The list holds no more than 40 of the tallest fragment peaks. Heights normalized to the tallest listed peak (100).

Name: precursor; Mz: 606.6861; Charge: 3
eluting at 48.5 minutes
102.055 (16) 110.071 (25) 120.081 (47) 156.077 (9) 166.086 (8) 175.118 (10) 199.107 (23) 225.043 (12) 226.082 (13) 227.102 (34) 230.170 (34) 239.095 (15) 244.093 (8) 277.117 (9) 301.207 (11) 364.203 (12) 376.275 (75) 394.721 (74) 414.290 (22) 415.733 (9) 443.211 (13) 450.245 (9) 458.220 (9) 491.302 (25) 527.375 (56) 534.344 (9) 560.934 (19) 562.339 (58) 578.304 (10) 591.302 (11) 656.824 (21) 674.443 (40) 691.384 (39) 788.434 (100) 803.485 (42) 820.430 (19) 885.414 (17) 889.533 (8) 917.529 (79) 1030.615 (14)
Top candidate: (tmt)-AILFENLPEADK(tmt), 0.99
Calculated mass: 1817.0340 Da
Matched intensity: 78%
Bonds covered: 11 of 11
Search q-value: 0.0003
Interpreted peaks:
102.055 (16)(immonium E) 110.071 (25)(?) 120.081 (47)(immonium F) 156.077 (9)(?) 166.086 (8)(?) 175.118 (10)(?) 199.107 (23)(internal PE-CO) 225.043 (12)(?) 226.082 (13)(internal EN-H2O) 227.102 (34)(internal PE) 230.170 (34)(intact tag) 239.095 (15)(?) 244.093 (8)(internal EN) 277.117 (9)(internal FE) 301.207 (11)(b1) 364.203 (12)(?) 376.275 (75)(y1) 394.721 (74)(y5++) 414.290 (22)(b2) 415.733 (9)(?) 443.211 (13)(?) 450.245 (9)(?) 458.220 (9)(?) 491.302 (25)(y2) 527.375 (56)(b3) 534.344 (9)(?) 560.934 (19)(?) 562.339 (58)(y3) 578.304 (10)(?) 591.302 (11)(?) 656.824 (21)(?) 674.443 (40)(b4) 691.384 (39)(y4) 788.434 (100)(y5) 803.485 (42)(b5) 820.430 (19)(?) 885.414 (17)(?) 889.533 (8)(a6) 917.529 (79)(b6) 1030.615 (14)(b7)

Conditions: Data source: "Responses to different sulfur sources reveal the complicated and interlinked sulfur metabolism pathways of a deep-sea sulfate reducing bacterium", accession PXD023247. organism=Oceanidesulfovibrio marinus. Recorded for this sample: run type: fraction series; strain: CS1; material: cells. Digestion enzyme: trypsin. MS/MS on Q Exactive Plus, fragmentation by HCD.